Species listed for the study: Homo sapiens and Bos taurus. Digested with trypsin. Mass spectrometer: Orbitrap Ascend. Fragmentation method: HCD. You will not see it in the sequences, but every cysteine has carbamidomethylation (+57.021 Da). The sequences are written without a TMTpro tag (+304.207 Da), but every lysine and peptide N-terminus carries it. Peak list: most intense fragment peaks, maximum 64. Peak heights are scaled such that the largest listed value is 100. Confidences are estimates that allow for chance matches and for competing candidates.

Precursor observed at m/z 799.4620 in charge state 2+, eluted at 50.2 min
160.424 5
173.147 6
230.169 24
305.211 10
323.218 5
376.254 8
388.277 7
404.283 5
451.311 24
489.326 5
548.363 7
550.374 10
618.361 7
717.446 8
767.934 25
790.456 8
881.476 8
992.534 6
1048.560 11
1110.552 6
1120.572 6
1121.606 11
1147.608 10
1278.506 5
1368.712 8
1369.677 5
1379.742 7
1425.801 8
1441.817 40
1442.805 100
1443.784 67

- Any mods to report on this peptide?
  No, there is none to report.

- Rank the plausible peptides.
  ALEVSEDVK - secure, 99%

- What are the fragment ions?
  305.211 cleaved tag, 376.254 b(1), 451.311 y(1), 489.326 b(2), 550.374 y(2), 717.446 b(4), 790.456 precursor-H2O^2, 881.476 y(5), 1048.560 b(7), 1147.608 b(8)

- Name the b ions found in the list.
  b1, b2, b4, b7 and b8.

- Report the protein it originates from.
  Melanoma-associated antigen D2 (MAGED2, Q9UNF1, Homo sapiens), residues 48 to 56.

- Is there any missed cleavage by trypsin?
  None present.

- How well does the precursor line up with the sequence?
  Theory gives m/z 799.4683; the error is then -7.8 ppm.